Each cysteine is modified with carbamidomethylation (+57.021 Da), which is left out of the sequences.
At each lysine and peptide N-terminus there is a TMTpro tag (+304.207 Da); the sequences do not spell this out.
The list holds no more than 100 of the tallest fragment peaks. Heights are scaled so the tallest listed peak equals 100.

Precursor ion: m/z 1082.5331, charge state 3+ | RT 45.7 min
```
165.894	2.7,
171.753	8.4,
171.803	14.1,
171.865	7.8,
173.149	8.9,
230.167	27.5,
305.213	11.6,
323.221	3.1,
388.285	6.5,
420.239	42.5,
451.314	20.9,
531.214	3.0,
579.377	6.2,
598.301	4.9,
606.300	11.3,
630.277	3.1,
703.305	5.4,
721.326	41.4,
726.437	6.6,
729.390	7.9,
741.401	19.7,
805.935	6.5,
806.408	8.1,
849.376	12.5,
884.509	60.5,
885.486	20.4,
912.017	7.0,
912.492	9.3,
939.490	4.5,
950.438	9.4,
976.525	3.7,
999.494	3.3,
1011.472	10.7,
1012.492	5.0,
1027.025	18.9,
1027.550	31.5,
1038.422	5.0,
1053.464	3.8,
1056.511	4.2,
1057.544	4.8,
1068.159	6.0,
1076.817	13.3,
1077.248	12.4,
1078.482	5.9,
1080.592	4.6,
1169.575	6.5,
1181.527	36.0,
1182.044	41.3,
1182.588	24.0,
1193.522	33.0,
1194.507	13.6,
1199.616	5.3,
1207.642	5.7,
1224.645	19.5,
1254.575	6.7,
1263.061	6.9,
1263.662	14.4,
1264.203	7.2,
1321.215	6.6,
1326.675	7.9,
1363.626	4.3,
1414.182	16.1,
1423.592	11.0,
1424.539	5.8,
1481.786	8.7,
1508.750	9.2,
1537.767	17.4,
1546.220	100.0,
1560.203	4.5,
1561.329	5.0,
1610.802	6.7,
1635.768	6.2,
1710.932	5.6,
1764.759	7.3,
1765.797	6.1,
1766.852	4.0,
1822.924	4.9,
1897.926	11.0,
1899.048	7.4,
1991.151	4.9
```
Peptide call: DGEDQTQDTELVETRPAGDGTFQK
Confidence: confident, 99%
Not ruled out: none
Modifications: only the fixed ones; Elemental formula: C124[13C]14H219N33[15N]4O52; Matched intensity: 42%; Bond coverage: 16 of 23; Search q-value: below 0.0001; Precursor neutral mass: 3244.577 Da
Fragment ions: [(305.21, "intact tag"), (420.24, "b1"), (451.31, "y1"), (579.38, "y2"), (606.30, "b3"), (703.31, "b4-H2O"), (721.33, "b4"), (726.44, "y3"), (741.40, "y11 2+"), (805.94, "y12 2+"), (849.38, "b5"), (884.51, "y5"), (912.02, "y14 2+"), (950.44, "b6"), (976.53, "y15 2+"), (1011.47, "b15 2+"), (1027.03, "y16 2+"), (1078.48, "b7"), (1181.53, "b19 2+"), (1193.52, "b8"), (1207.64, "y9-NH3"), (1224.65, "y9"), (1423.59, "b10"), (1481.79, "y11"), (1610.80, "y12"), (1635.77, "b12")]

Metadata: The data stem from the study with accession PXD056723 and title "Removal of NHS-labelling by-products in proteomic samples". Organisms in this study: Homo sapiens and Bos taurus. Recorded for this sample: strain: Expi293; material: cell line tryptic peptides; treatment: Tris quench. Enzyme used for proteolysis: trypsin. These are HCD spectra acquired on Orbitrap Ascend.